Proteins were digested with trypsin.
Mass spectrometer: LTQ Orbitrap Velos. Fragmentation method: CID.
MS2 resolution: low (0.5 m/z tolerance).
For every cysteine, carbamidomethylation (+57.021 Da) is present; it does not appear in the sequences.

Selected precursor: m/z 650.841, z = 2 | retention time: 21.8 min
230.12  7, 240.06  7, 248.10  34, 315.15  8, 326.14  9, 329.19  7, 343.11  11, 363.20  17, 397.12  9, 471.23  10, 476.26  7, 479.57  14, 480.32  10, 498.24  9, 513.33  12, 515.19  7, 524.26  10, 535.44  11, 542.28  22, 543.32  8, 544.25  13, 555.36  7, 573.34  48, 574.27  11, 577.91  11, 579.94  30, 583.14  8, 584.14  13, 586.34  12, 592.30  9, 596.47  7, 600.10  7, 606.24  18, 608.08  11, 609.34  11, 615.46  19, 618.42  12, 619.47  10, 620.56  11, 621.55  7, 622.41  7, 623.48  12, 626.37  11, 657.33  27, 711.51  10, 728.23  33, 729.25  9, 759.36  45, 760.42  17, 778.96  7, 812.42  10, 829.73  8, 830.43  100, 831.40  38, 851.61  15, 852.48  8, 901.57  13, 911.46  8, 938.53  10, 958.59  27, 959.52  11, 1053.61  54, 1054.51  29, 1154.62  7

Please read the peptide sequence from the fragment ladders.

The neutral mass calculated from the precursor m/z 650.841 and charge 2+ is 1299.667 Da.

The y series goes from the C-terminus, and its starting value is water plus a proton (19.018):
y2 248.10: +229.08 = a mass that would fit D + N, or K/Q + T
y3 363.20: +115.10 = D
y4 476.26: +113.06 = L/I
y5 573.34: +97.08 = P
y? 759.36: +186.02 = a mass that would fit W, or A + D, or E + G, or S + V
y? 830.43: +71.07 = A
y? 958.59: +128.16 = K/Q
Gap from the last y ion to MH+: 342.08 = a mass that would fit R + W

b ladder as read from the N-terminus, with a proton (1.007) as the base:
b? 343.11: +342.10 = a mass that would fit R + W
b? 471.23: +128.12 = K/Q
b? 542.28: +71.05 = A
b? 657.33: +115.05 = D
b? 728.23: +70.90 = A
b? 938.53: +210.30 = a mass that would fit L/I + P
b? 1053.61: +115.08 = D
b? 1154.62: +101.01 = T
Gap between the last b ion and the whole peptide (MH+, less water): 128.04 = K/Q

These singly charged ions give only part of the sequence: <gap 342.10>(K/Q)ADAPLDT(K/Q). Mass does not tell L from I, so L stands for either.

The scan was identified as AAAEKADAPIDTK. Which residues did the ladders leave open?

Gap 342.10 -> AAAE (342.154)
The whole peptide comes to 1299.667 Da, against 1299.667 measured.

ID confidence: near certain, 99%
Ion assignments: 248.10 y2 +TK, 363.20 y3 +D, 476.26 y4 +I, 573.34 y5 +P, 759.36 y7 +DA, 830.43 y8 +A, 958.59 y9 +K, 544.25 y10²⁺ +E, 579.94 y11²⁺ +A, 615.46 y12²⁺ +A, 343.11 b4, 471.23 b5 +K, 542.28 b6 +A, 657.33 b7 +D, 329.19 b7²⁺, 728.23 b8 +A, 938.53 b10 +PI, 1053.61 b11 +D, 1154.62 b12 +T, 577.91 b12²⁺, 230.12 y2-H2O, 555.36 y5-H2O, 626.37 y6-H2O, 812.42 y8-H2O, 524.26 b6-H2O, 315.15 a4, 543.32 b6 M+1, 574.27 y5 M+1, 729.25 b8 M+1, 760.42 y7 M+1, 831.40 y8 M+1, 959.52 y9 M+1, 1054.51 b11 M+1